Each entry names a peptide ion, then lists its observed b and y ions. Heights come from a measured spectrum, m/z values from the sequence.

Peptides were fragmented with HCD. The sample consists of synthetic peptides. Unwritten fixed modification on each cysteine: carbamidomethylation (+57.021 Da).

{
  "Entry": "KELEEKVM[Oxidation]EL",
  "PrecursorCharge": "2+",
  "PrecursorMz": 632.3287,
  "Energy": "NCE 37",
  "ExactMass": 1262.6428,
  "mz": [132.102, 258.145, 261.145, 371.229, 408.180, 428.742, 500.271, 502.260, 507.248, 629.314, 635.343, 757.409, 764.386, 856.477, 893.428, 1006.513, 1135.555],
  "intensity": [263, 999, 105, 421, 578, 53, 631, 53, 105, 631, 421, 473, 368, 368, 316, 368, 210],
  "assignment": ["y1", "b2", "y2", "b3", "y3", "b7++", "b4", "b8++", "y4", "b5", "y5", "b6", "y6", "b7", "y7", "y8", "y9"]
}

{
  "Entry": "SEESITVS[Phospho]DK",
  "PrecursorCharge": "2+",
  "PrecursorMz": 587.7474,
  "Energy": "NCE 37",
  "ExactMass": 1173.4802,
  "mz": [147.113, 217.082, 262.140, 346.124, 629.254],
  "intensity": [380, 999, 130, 130, 80],
  "assignment": ["y1", "b2", "y2", "b3", "y5"]
}

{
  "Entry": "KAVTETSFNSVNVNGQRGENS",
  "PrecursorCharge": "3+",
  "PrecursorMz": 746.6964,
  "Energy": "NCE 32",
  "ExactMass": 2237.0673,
  "mz": [106.050, 200.139, 220.093, 299.208, 400.255, 406.157, 431.194, 480.728, 489.748, 529.298, 533.264, 537.750, 562.258, 582.798, 630.346, 639.820, 689.354, 690.317, 717.378, 747.338, 861.381, 864.446, 916.966, 945.477, 960.449, 970.441, 978.489, 1009.998, 1065.521, 1074.492, 1164.589, 1173.561, 1260.593, 1278.632],
  "intensity": [60, 50, 170, 230, 90, 20, 40, 40, 90, 170, 440, 10, 140, 20, 150, 30, 110, 90, 250, 809, 999, 280, 30, 20, 280, 80, 170, 30, 270, 659, 70, 40, 20, 60],
  "assignment": ["y1", "b2", "y2", "b3", "b4", "y4", "y8++", "y9++", "b9++", "b5", "b10++", "y10++", "y5", "b11++", "b6", "b12++", "b13++", "y6", "b7", "y7", "y8", "b8", "b17++", "b18++", "y9", "y18++", "b9", "b19++", "b10", "y10", "b11", "y11", "y12", "b12"]
}

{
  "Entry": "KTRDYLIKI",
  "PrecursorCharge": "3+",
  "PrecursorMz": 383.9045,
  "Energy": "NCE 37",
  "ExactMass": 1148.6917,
  "mz": [132.102, 251.143, 260.197, 332.674, 373.281, 386.251, 389.216, 501.278, 664.341, 777.425, 890.509],
  "intensity": [999, 154, 999, 154, 77, 77, 154, 538, 615, 845, 307],
  "assignment": ["y1", "b4++", "y2", "b5++", "y3", "b3", "b6++", "b4", "b5", "b6", "b7"]
}

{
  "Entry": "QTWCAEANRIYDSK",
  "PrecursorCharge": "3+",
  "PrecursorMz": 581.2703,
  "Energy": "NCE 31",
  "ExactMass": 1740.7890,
  "mz": [147.113, 230.114, 234.145, 349.172, 416.193, 448.235, 483.754, 512.235, 548.275, 583.794, 663.809, 756.849, 798.349, 807.372, 966.500, 1166.580, 1326.611],
  "intensity": [150, 90, 999, 50, 80, 30, 110, 30, 210, 500, 729, 310, 50, 80, 70, 30, 20],
  "assignment": ["y1", "b2", "y2", "y3", "b3", "y7++", "y8++", "y4", "y9++", "y10++", "y11++", "y12++", "b13++", "y13++", "y8", "y10", "y11"]
}

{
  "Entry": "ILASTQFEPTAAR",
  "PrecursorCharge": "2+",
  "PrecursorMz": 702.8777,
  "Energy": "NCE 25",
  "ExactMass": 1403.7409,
  "mz": [175.119, 227.175, 246.156, 298.213, 317.193, 385.245, 418.241, 460.235, 486.292, 510.759, 515.294, 554.275, 589.794, 614.351, 644.336, 646.336, 761.419, 791.405, 890.462, 919.463, 1020.511, 1107.543, 1178.580, 1291.664],
  "intensity": [70, 999, 80, 450, 50, 140, 30, 60, 60, 120, 909, 60, 260, 140, 559, 160, 70, 869, 90, 450, 360, 500, 699, 30],
  "assignment": ["y1", "b2", "y2", "b3", "y3", "b4", "y4", "y8++", "b5", "y9++", "y5", "y10++", "y11++", "b6", "y6", "y12++", "b7", "y7", "b8", "y8", "y9", "y10", "y11", "y12"]
}

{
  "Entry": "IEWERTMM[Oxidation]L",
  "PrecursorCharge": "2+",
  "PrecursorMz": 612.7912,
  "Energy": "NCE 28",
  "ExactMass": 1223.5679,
  "mz": [132.102, 243.134, 279.137, 410.178, 429.213, 473.726, 491.728, 511.225, 547.244, 556.249, 558.256, 667.327, 714.357, 796.369, 815.405, 946.445, 982.448, 1093.480, 1111.491],
  "intensity": [30, 390, 150, 20, 30, 10, 100, 10, 50, 10, 10, 100, 50, 180, 70, 200, 999, 90, 270],
  "assignment": ["y1", "b2", "y2", "y3", "b3", "b7++", "y7++", "y4", "b8++", "y8++", "b4", "y5", "b5", "y6", "b6", "b7", "y7", "b8", "y8"]
}

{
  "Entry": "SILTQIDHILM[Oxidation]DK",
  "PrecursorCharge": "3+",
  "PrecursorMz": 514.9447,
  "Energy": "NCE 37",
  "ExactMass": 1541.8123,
  "mz": [147.113, 201.123, 262.140, 314.207, 386.705, 409.175, 444.218, 500.760, 522.259, 564.790, 615.313, 635.343, 671.855, 772.402, 887.429, 1000.513, 1128.572],
  "intensity": [330, 999, 400, 50, 150, 420, 70, 120, 589, 110, 430, 300, 180, 350, 450, 310, 60],
  "assignment": ["y1", "b2", "y2", "b3", "y6++", "y3", "y7++", "y8++", "y4", "y9++", "y10++", "y5", "y11++", "y6", "y7", "y8", "y9"]
}

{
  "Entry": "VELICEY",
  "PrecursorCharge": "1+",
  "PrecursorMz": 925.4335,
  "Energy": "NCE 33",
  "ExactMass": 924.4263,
  "mz": [182.081, 229.118, 311.124, 342.202, 455.286, 471.154],
  "intensity": [40, 999, 20, 699, 50, 200],
  "assignment": ["y1", "b2", "y2", "b3", "b4", "y3"]
}

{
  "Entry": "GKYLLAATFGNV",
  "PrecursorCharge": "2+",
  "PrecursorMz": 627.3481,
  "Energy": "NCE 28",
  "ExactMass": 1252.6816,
  "mz": [118.086, 186.124, 232.129, 289.151, 349.187, 409.742, 436.219, 462.271, 511.787, 537.267, 568.809, 575.355, 608.304, 646.392, 679.341, 717.429, 792.425, 818.477, 905.509, 965.545, 1022.567, 1068.572, 1136.610],
  "intensity": [260, 360, 569, 410, 170, 40, 460, 649, 50, 500, 100, 999, 460, 889, 430, 719, 230, 440, 30, 280, 410, 40, 290],
  "assignment": ["y1", "b2", "y2", "y3", "b3", "b8++", "y4", "b4", "b10++", "y5", "b11++", "b5", "y6", "b6", "y7", "b7", "y8", "b8", "y9", "b9", "b10", "y10", "b11"]
}

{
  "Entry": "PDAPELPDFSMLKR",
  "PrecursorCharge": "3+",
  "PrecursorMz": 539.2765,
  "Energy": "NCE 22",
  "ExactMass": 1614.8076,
  "mz": [175.119, 213.087, 274.173, 284.124, 303.214, 317.689, 391.223, 416.298, 497.263, 510.219, 547.338, 553.805, 618.326, 623.304, 634.370, 666.853, 702.371, 759.885, 781.439, 835.383, 896.466, 993.519],
  "intensity": [30, 370, 10, 460, 10, 30, 200, 30, 480, 140, 50, 120, 60, 240, 80, 999, 659, 340, 50, 110, 40, 160],
  "assignment": ["y1", "b2", "y4++", "b3", "y2", "y5++", "y6++", "y3", "y8++", "b5", "y4", "y9++", "y10++", "b6", "y5", "y11++", "y12++", "y13++", "y6", "b8", "y7", "y8"]
}

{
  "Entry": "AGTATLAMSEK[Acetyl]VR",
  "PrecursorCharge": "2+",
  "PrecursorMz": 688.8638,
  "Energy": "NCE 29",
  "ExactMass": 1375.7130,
  "mz": [175.119, 230.114, 274.187, 301.151, 402.198, 515.282, 573.336, 586.320, 660.367, 791.408, 862.445, 975.529, 1076.577, 1147.614],
  "intensity": [100, 100, 30, 20, 40, 70, 80, 20, 330, 599, 999, 420, 400, 30],
  "assignment": ["y1", "b3", "y2", "b4", "b5", "b6", "y4", "b7", "y5", "y6", "y7", "y8", "y9", "y10"]
}

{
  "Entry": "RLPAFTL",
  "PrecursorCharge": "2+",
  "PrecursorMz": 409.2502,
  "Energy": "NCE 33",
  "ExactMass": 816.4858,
  "mz": [132.102, 233.150, 270.192, 438.282, 585.351, 686.398],
  "intensity": [480, 330, 160, 929, 999, 240],
  "assignment": ["y1", "y2", "b2", "b4", "b5", "b6"]
}

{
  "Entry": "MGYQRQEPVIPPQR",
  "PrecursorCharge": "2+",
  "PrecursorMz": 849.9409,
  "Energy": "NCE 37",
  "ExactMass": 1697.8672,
  "mz": [175.119, 352.133, 400.230, 447.200, 480.191, 495.727, 497.283, 610.367, 636.292, 806.488, 893.393, 935.531, 1063.589, 1089.515, 1202.599, 1524.763],
  "intensity": [390, 80, 100, 50, 50, 70, 999, 110, 120, 729, 300, 120, 160, 280, 589, 100],
  "assignment": ["y1", "b3", "y3", "b7++", "b4", "b8++", "y4", "y5", "b5", "y7", "b7", "y8", "y9", "b9", "b10", "b13"]
}